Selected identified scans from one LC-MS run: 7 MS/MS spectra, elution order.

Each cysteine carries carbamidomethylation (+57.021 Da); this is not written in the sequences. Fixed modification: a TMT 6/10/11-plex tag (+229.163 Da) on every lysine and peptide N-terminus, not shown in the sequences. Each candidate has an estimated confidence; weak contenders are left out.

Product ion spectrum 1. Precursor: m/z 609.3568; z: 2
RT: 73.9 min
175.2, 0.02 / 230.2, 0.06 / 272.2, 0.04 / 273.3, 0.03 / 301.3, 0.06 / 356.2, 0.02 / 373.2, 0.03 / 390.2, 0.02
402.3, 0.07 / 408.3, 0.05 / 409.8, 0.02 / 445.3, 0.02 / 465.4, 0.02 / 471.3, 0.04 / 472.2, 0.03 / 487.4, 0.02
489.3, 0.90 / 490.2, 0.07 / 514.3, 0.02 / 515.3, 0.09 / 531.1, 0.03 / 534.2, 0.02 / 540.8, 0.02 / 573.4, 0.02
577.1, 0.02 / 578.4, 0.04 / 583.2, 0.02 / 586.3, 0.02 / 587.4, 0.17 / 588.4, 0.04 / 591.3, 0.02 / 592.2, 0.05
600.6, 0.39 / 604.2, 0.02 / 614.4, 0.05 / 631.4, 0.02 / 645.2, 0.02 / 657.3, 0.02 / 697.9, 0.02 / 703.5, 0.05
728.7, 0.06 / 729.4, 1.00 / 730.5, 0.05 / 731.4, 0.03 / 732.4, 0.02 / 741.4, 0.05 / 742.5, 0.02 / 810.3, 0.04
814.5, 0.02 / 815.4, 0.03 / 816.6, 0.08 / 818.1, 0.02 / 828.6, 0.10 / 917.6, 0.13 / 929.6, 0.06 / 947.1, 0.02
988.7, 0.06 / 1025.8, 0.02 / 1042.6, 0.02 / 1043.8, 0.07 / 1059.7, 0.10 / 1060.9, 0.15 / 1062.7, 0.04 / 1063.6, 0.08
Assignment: ATLVDVTNR
Estimated confidence: 0.99
Next best: -
Monoisotopic mass: 1216.6978 Da; Explained intensity: 71%; Protein match: NAD(P) transhydrogenase, mitochondrial (PAPYR_8461, B0F474); Protein positions: 62-70; Species: Paratrimastix pyriformis; Peptide ends: one end was not made by the enzyme
Annotated peaks: 729.4: b5 | 489.3: y4 | 600.6: p-H2O^2 | 587.4: y5-NH3 | 917.6: y8 | 828.6: b6 | 515.3: b3 | 816.6: y7 | 1043.8: b8 | 490.2: y4 iso1 | 402.3: b2 | 301.3: b1 | 929.6: b7 | 703.5: y6 | 614.4: b4 | 730.5: b5 iso1 | 272.2: y2-NH3 | 471.3: y4-H2O | 588.4: y5-NH3 iso1 | 373.2: y3-NH3 | 487.4: a3

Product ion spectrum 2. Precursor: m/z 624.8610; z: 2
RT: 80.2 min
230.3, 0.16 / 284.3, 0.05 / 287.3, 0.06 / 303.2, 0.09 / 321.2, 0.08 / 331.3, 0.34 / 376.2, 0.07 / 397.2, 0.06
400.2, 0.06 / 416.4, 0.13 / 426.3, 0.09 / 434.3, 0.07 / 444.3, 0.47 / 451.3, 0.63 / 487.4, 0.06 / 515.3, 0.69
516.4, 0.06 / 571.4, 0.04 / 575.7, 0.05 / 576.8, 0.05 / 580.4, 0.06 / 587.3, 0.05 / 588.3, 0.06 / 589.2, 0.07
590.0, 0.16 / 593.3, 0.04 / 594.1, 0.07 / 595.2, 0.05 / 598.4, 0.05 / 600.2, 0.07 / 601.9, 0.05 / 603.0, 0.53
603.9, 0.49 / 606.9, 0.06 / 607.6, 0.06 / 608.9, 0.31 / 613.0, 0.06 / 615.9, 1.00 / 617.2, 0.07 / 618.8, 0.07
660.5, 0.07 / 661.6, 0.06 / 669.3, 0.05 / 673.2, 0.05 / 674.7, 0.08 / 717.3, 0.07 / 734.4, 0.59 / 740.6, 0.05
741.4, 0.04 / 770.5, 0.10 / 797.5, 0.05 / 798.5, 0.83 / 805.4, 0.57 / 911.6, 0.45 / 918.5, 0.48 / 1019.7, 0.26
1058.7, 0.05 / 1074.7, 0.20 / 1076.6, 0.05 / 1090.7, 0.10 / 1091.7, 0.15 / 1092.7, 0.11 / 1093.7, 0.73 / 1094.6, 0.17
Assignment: TIAPGQ(deam)LYR
Estimated confidence: 0.99
Next best: -
Monoisotopic mass: 1247.7077 Da; Explained intensity: 59%; Protein match: E3 ubiquitin-protein ligase HERC2 (PAPYR_6903, A0ABQ8UH86); Protein positions: 2704-2712; Species: Paratrimastix pyriformis
Annotated peaks: 615.9: p-H2O^2 | 798.5: b6 | 515.3: b3 | 451.3: y3 | 734.4: y6 | 805.4: y7 | 918.5: y8 | 444.3: b2 | 911.6: b7 | 331.3: b1 | 1074.7: b8 | 416.4: a2 | 770.5: a6 | 303.2: a1 | 426.3: b2-H2O | 321.2: y2-NH3 | 717.3: y6-NH3 | 434.3: y3-NH3 | 487.4: a3 | 516.4: b3 iso1 | 580.4: y4 | 669.3: b5

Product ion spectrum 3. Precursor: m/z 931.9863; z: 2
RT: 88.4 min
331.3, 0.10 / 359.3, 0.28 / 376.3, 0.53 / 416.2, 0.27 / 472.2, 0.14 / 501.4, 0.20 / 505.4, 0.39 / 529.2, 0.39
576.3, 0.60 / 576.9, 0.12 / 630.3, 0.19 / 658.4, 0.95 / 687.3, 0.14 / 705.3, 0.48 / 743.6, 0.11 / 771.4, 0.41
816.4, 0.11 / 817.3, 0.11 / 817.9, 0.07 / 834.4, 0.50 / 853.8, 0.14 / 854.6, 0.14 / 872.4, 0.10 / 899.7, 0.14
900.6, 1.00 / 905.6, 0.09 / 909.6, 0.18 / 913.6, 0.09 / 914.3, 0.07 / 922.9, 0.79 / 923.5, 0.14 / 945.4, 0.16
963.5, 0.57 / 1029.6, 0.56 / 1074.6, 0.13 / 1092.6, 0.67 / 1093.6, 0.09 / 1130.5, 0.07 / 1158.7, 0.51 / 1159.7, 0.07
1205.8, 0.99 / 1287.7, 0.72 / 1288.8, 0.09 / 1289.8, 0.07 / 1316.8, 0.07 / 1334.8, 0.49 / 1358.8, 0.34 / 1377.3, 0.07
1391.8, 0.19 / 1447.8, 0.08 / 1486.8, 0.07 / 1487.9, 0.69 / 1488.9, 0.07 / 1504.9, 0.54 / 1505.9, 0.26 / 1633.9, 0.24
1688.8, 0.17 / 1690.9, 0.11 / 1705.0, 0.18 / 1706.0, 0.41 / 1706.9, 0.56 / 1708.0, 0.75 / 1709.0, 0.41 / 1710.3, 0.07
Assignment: EGLQ(deam)LEEEEAEK
Estimated confidence: 0.99
Next best: -
Monoisotopic mass: 1861.9562 Da; Explained intensity: 76%
Annotated peaks: 900.6: b6 | 1205.8: y8 | 658.4: b4 | 922.9: p-H2O^2 | 1287.7: b9 | 1487.9: b11 | 1092.6: y7 | 576.3: y3 | 963.5: y6 | 1029.6: b7 | 1504.9: y11 | 376.3: y1 | 1158.7: b8 | 834.4: y5 | 1334.8: y9 | 705.3: y4 | 771.4: b5 | 529.2: b3 | 505.4: y2 | 1358.8: b10 | 359.3: b1 | 416.2: b2 | 1505.9: y11 iso1 | 501.4: a3 | 630.3: a4 | 945.4: y6-H2O | 687.3: y4-H2O | 1074.6: y7-H2O | 816.4: y5-H2O | 743.6: a5 | 331.3: a1 | 1288.8: b9 iso1 | 1093.6: y7 iso1 | 1447.8: y10 | 1488.9: b11 iso1 | 1486.8: y11-H2O | 1316.8: y9-H2O | 1130.5: a8 | 1159.7: b8 iso1

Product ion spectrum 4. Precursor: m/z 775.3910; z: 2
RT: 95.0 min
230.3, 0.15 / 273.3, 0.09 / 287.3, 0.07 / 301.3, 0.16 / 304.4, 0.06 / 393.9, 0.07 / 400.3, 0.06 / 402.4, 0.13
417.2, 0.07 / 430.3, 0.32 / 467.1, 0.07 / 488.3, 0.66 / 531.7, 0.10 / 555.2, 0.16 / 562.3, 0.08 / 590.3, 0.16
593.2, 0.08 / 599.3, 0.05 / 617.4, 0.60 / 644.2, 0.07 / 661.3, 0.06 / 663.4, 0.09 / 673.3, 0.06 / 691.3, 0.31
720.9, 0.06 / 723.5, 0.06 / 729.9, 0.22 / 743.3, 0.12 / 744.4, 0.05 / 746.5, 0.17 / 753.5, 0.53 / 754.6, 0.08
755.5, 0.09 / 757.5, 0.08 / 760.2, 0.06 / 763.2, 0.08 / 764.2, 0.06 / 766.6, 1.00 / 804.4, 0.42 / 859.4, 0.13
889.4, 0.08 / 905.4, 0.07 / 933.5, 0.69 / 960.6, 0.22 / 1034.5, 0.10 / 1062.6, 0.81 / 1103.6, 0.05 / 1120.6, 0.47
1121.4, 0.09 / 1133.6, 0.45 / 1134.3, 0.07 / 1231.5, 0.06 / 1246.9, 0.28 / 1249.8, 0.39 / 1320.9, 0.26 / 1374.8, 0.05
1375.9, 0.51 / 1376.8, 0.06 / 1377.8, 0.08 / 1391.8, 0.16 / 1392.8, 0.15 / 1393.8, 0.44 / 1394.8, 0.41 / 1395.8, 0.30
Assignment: AECTLEQ(deam)ALER
Estimated confidence: 0.99
Next best: -
Monoisotopic mass: 1548.7657 Da; Explained intensity: 65%; Protein match: Malic enzyme (PAPYR_8487, A0ABQ8UD51); Protein positions: 347-357; Species: Paratrimastix pyriformis
Annotated peaks: 766.6: p-H2O^2 | 1062.6: b7 | 933.5: b6 | 488.3: y4 | 617.4: y5 | 1375.9: b10 | 1120.6: y9 | 1133.6: b8 | 804.4: b5 | 1249.8: y10 | 430.3: b2 | 691.3: b4 | 960.6: y8 | 746.5: y6 | 301.3: b1 | 590.3: b3 | 402.4: a2 | 859.4: y7 | 1034.5: a7 | 273.3: a1 | 663.4: a4 | 562.3: a3 | 287.3: y2-NH3 | 905.4: a6 | 417.2: y3 | 673.3: b4-H2O | 1231.5: y10-H2O | 1376.8: b10 iso1 | 304.4: y2 | 400.3: y3-NH3 | 1103.6: y9-NH3 | 599.3: y5-H2O

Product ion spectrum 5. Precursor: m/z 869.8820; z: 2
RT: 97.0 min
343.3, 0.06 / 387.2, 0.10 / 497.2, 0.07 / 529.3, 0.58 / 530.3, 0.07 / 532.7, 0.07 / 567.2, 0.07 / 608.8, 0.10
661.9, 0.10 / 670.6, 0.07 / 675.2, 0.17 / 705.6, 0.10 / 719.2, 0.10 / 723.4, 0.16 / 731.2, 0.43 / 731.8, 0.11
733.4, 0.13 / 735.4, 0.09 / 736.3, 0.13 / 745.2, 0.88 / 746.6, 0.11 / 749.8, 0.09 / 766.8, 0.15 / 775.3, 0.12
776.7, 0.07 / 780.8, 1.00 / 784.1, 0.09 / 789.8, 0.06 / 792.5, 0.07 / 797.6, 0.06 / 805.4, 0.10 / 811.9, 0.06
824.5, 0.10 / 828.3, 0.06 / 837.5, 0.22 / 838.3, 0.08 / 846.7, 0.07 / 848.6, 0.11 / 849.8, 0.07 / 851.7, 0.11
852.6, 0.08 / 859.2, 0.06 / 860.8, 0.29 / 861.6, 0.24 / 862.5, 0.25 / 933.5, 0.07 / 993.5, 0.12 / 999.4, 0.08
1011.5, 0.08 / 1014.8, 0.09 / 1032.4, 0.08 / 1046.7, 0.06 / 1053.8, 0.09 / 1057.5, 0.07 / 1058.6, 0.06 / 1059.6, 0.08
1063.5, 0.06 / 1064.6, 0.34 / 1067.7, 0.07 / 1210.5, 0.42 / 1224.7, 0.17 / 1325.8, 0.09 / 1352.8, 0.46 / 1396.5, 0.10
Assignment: IADGFEMACQHAC
Estimated confidence: 0.99
Next best: -
Monoisotopic mass: 1737.7476 Da; Explained intensity: 55%; Protein match: T-complex protein 1 subunit epsilon (PAPYR_797, A0ABQ8UUH6); Protein positions: 133-145; Species: Paratrimastix pyriformis; Peptide ends: one end was not made by the enzyme
Annotated peaks: 780.8: b12^2 | 745.2: b11^2 | 529.3: b3 | 1352.8: b10 | 1210.5: y10 | 1064.6: b8 | 860.8: p-H2O^2 | 862.5: b6 | 675.2: y5 | 1224.7: b9 | 733.4: b5 | 993.5: b7 | 1396.5: y12 | 705.6: a5 | 387.2: y3 | 497.2: y4-H2O | 530.3: b3 iso1 | 1046.7: b8-H2O | 343.3: b1 | 859.2: y7-H2O

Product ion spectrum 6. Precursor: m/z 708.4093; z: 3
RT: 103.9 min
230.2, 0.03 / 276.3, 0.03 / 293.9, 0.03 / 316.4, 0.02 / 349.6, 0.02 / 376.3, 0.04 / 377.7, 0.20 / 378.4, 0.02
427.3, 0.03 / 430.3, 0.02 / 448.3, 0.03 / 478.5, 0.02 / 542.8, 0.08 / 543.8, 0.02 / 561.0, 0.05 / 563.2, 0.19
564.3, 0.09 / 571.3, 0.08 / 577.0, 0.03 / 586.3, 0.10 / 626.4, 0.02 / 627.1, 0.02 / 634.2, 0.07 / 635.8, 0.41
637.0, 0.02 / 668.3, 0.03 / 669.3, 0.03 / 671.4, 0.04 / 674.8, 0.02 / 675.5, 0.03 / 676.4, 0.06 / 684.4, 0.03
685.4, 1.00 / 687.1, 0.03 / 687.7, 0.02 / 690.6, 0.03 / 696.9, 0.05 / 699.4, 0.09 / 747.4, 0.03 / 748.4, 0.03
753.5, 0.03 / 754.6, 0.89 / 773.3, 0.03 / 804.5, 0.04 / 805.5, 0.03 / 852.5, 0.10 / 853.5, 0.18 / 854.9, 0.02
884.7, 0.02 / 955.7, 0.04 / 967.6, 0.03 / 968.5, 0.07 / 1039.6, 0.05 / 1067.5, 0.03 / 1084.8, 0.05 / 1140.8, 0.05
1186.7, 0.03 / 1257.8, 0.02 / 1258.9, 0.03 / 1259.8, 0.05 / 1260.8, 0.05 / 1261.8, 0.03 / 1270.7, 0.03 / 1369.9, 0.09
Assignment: QIVNEAAEGEVPAPIK
Estimated confidence: 0.99
Next best: -
Monoisotopic mass: 2122.2040 Da; Explained intensity: 61%; Protein match: Ribosome assembly factor mrt4 (PAPYR_3132, A0ABQ8UUV4); Protein positions: 142-157; Species: Paratrimastix pyriformis; Peptide ends: one end was not made by the enzyme
Annotated peaks: 685.4: b11^2 | 754.6: y5 | 635.8: b10^2 | 377.7: y5^2 | 853.5: y6 | 586.3: y3 | 1369.9: b11 | 542.8: b8^2 | 1084.8: b8 | 955.7: b7 | 376.3: y1 | 684.4: b4 | 1270.7: b10 | 884.7: b6

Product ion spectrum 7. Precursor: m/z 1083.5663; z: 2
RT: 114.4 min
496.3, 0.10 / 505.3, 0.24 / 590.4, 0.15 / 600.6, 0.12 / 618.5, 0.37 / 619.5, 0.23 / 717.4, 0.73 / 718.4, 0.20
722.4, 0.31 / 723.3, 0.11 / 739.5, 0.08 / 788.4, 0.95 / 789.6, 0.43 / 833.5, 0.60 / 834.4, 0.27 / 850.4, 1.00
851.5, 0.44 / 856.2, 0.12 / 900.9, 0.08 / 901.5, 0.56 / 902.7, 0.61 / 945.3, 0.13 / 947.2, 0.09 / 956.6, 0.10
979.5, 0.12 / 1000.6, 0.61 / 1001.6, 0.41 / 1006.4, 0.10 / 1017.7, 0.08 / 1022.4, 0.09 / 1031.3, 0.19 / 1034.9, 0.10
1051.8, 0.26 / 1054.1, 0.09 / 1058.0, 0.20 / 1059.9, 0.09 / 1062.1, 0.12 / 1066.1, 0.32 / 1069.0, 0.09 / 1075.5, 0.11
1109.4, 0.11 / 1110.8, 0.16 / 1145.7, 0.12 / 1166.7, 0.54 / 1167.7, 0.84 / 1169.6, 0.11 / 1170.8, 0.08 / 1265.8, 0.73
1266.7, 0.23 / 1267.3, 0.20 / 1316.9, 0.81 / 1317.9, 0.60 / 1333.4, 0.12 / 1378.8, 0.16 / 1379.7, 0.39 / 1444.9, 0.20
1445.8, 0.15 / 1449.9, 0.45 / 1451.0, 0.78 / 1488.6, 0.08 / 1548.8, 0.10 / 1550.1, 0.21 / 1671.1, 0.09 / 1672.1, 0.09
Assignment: STSLVAIVGSGDQPEFSSR
Estimated confidence: 0.99
Next best: -
Monoisotopic mass: 2165.1167 Da; Explained intensity: 59%; Protein match: Autophagy-related protein 18 (PAPYR_7472, A0ABQ8UK71); Protein positions: 60-78; Species: Paratrimastix pyriformis; Peptide ends: one end was not made by the enzyme
Annotated peaks: 850.4: y7 | 788.4: b6 | 1316.9: b12 | 1265.8: y12 | 717.4: b5 | 1000.6: b8 | 1317.9: b12 iso1 | 901.5: b7 | 1166.7: y11 | 1449.9: y14 | 851.5: y7 iso1 | 789.6: b6 iso1 | 1001.6: b8 iso1 | 618.5: b4 | 722.4: y6 | 505.3: b3 | 1266.7: y12 iso1 | 1444.9: b13 | 718.4: b5 iso1 | 1378.8: y13 | 1445.8: b13 iso1 | 590.4: a4 | 723.3: y6 iso1 | 1109.4: y10 | 1548.8: y15 | 496.3: y4 | 1022.4: y9

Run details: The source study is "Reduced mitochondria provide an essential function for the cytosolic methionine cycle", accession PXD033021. The biological source of the sample is Paratrimastix pyriformis. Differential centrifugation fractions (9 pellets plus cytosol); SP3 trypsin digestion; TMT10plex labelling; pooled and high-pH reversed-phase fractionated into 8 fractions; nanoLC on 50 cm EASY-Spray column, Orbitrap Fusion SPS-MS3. Conditions of this sample: material: cells; tmt channels: differential centrifugation subcellular fractions (LOPIT). The proteins had been digested by trypsin. For these measurements the instrument was Orbitrap Fusion and fragmentation was done by CID. Expect fragment mass errors of up to 0.5 m/z.